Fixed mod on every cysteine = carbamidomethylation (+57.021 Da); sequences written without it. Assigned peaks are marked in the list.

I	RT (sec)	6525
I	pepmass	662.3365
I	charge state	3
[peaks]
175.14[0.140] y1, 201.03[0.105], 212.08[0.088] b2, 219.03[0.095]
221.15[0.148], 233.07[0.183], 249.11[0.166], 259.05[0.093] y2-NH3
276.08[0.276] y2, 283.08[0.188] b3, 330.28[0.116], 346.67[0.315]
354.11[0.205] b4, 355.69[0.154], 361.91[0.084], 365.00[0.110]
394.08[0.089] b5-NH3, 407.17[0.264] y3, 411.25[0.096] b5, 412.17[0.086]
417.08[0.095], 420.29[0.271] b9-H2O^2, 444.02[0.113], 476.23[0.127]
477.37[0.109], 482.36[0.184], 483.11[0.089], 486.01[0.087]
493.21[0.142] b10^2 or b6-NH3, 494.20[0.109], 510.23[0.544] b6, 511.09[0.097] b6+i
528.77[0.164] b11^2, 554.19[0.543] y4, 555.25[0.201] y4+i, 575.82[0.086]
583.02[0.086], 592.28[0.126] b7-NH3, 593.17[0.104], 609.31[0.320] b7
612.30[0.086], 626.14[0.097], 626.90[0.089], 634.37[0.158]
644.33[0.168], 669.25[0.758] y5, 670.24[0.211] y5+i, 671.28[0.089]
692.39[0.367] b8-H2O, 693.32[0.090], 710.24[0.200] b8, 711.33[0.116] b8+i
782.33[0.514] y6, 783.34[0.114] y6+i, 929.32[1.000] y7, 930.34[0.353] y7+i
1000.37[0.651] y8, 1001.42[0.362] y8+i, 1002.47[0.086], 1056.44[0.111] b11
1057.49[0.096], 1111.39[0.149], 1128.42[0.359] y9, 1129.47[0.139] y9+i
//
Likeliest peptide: PNAAGVVTFQAFIDFMTR - 99%
Mods: none | Formula: C91H137N23O25S | Theoretical neutral mass: 1983.9877 Da | Precursor mass error: +0.0 ppm | Matched intensity: 70% | Cleavages seen: 16 of 17 | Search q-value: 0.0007 | Organism: Homo sapiens | Specificity: one end was not made by the enzyme

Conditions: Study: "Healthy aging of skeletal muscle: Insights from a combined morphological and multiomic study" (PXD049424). In terms of species, the sample is from Homo sapiens. Sample conditions: material: skeletal muscle biopsy; clinical group: healthy (no neuromuscular disorder); extract: whole tissue protein lysate, tryptic digest. Proteolysis was carried out with trypsin. Which instrument and fragmentation? Orbitrap Fusion Lumos and HCD. Expect fragment mass errors of up to 0.5 m/z.